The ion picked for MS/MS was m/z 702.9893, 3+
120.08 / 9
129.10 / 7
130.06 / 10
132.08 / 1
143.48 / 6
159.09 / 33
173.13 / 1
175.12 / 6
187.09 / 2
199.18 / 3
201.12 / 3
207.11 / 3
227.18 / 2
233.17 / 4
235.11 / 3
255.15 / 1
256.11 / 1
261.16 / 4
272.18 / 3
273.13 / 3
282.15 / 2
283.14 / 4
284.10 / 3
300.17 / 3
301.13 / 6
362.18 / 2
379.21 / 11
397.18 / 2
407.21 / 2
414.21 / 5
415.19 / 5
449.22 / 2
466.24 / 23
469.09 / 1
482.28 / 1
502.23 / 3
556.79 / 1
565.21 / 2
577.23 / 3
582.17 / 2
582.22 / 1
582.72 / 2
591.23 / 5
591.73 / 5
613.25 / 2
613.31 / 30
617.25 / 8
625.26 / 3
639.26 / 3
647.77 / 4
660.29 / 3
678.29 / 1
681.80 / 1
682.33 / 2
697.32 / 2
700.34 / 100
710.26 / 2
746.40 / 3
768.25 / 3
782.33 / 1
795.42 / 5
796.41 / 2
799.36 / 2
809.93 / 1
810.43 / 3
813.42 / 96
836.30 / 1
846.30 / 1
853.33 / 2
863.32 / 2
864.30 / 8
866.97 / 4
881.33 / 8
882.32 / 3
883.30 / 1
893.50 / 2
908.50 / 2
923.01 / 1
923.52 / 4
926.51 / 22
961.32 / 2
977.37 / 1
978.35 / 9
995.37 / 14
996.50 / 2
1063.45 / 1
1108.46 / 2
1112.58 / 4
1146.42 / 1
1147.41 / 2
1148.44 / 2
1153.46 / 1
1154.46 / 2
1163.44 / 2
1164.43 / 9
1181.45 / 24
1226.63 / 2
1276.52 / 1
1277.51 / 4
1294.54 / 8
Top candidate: GNKDSDC(triox)LNWLLSFSGFR - 90%
Precursor mass error: -0.8 ppm
Matched intensity: 84%
Cleavages seen: 14 of 17
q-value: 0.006
Source protein: Condensin complex subunit dpy-26 (dpy-26, G5EGE9)
Location: 882-899
Residues whose order the peaks leave open: G1-K3, G16-F17
Peak assignments:
y1	175.12
y3	379.21
y4	466.24
y5	613.31
y6	700.34
y7	813.42
y7^2	407.21
y8	926.51
y9	1112.58
y9^2	556.79
y10	1226.63
b3	300.17
b4	415.19
b5	502.23
b6	617.25
b7	768.25
b8	881.33
b9	995.37
b10	1181.45
b10^2	591.23
b11	1294.54
b11^2	647.77
y3-17	362.18
y4-17	449.22
y6-18	682.33
y7-18	795.42
y8-18	908.50
b3-18	282.15
b3-17	283.14
b4-18	397.18
b8-18	863.32
b8-17	864.30
b9-18	977.37
b9-17	978.35
b10-18	1163.44
b10-17	1164.43
b10-18^2	582.22
b10-17^2	582.72
b11-18	1276.52
b11-17	1277.51
b11-17^2	639.26
a8	853.33
a10	1153.46
precursor-17^3	697.32
LS-28 internal	173.13
LL-28 internal	199.18
LS internal	201.12
SF-28 internal	207.11
LL internal	227.18
SF internal	235.11
NW-28 internal	273.13
NW internal	301.13
LNW internal	414.21
DSDC(triox) internal	469.09
C(triox)LNW internal	565.21
Imm-F	120.08
Imm-W	159.09
b10^2 13C	591.73
a10 13C	1154.46

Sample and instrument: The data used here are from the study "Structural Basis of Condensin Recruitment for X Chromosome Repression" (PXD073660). The sample originates from Caenorhabditis elegans. Sample conditions: treatment: BS3 cross-linking; dose: 0.5 mM BS3; extract: in-gel trypsin digest of cross-linked bands. The protease used was trypsin. Source instrument: Orbitrap Ascend.